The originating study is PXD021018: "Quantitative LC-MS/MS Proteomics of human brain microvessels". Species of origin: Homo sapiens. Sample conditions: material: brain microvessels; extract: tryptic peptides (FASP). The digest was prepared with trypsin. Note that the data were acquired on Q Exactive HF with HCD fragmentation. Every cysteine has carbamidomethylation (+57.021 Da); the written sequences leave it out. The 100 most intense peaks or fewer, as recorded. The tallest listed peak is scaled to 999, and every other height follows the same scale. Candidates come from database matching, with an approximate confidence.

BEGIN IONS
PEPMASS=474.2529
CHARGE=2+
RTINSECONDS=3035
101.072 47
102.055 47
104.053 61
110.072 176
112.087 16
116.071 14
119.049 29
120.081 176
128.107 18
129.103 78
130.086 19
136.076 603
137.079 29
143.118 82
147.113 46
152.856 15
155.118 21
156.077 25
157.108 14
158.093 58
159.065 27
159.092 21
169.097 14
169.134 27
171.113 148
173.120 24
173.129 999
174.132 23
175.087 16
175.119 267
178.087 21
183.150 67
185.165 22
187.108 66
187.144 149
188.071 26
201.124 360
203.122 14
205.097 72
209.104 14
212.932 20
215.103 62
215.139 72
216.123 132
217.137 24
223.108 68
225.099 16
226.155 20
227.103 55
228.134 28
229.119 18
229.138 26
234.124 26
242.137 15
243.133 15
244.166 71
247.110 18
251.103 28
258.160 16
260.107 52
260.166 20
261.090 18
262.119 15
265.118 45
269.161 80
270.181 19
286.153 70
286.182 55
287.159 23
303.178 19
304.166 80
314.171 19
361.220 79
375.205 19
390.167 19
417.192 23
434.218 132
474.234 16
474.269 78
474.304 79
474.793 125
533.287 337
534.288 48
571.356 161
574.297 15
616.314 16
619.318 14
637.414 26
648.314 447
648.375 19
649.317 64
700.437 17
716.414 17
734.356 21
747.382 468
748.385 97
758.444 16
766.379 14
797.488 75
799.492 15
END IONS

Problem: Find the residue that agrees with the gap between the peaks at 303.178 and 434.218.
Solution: The gap comes to 131.040. The residue that fits is methionine (M), residue mass 131.040.

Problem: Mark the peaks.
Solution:
  175.119 y1 +R
  303.178 y2 +Q
  434.218 y3 +M
  533.287 y4 +V
  648.314 y5 +D
  747.382 y6 +V
  201.124 b2 +SL
  157.108 y1-H2O
  158.093 y1-NH3
  286.153 y2-NH3
  417.192 y3-NH3
  173.129 a2
  187.108 int. VD-CO
  215.103 int. VD
  260.107 int. MQ
  314.171 int. VDV
  101.072 imm Q
  104.053 imm M
  112.087 imm R-NH3
  174.132 a2 13C
  287.159 y2-NH3 13C
  534.288 y4 13C
  649.317 y5 13C
  748.385 y6 13C

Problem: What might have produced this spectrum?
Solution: {"SLVDVMQR": "99%"}

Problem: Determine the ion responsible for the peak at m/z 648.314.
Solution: That's y5 at m/z 648.314, in other words the last 5 residues (DVMQR), charge 1+.

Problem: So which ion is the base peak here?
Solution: The peak at m/z 173.129 comes from a2, that is, the first 2 residues (SL), charge 1+, minus CO.

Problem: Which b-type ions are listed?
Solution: b2.